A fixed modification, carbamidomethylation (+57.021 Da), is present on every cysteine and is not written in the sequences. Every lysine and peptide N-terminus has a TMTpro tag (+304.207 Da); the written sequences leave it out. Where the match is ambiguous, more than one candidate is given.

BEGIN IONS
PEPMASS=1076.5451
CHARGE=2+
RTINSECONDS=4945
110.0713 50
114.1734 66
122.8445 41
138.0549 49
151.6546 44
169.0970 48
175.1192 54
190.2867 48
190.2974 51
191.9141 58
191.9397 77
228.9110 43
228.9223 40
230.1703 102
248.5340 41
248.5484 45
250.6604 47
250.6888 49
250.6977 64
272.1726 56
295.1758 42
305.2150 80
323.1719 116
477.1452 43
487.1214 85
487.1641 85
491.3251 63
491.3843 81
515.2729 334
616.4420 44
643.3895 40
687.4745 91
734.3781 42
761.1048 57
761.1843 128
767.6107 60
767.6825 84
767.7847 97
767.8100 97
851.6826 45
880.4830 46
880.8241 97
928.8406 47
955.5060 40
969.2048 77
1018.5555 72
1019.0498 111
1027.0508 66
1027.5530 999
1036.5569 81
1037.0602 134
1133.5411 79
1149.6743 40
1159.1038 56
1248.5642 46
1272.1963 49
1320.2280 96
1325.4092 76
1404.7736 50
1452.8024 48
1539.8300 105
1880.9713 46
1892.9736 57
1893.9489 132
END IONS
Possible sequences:
* S[Phospho]KDVEFQDGWPR	near certain, 99%
PTMs: phosphorylation on S1
Theoretical neutral mass: 2151.0647 Da
Backbone bonds with an ion: 5 of 11
Protein: Signal-induced proliferation-associated 1-like protein 3 (Sipa1l3, G3X9J0)
Residues: 140-151
Protein's organism: Mus musculus
Stretches of unproven order: S1-K2, V4-D8, G9-W10
Marked peaks: y1 = 175.1192, y2 = 272.1726, y4 = 515.2729, y9 = 1133.5411, y10 = 1248.5642, b5-H3PO4 = 1149.6743, b8-H3PO4 = 1539.8300, precursor-H3PO4++ = 1027.5530, cleaved tag = 305.2150

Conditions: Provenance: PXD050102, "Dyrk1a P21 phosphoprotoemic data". Sampled organism(s): Mus musculus. The study characterises knock-in mice carrying a human autism-linked Dyrk1a frameshift mutation (I48K) and tests whether early chronic lithium treatment rescues their phenotypes. Whole-brain phospho-proteomes were compared between wild-type and mutant mice, vehicle- or lithium-treated, at postnatal day 21. Only two fraction runs are deposited, so each run likely holds several conditions. Digestion: trypsin. These are HCD spectra acquired on Orbitrap Fusion.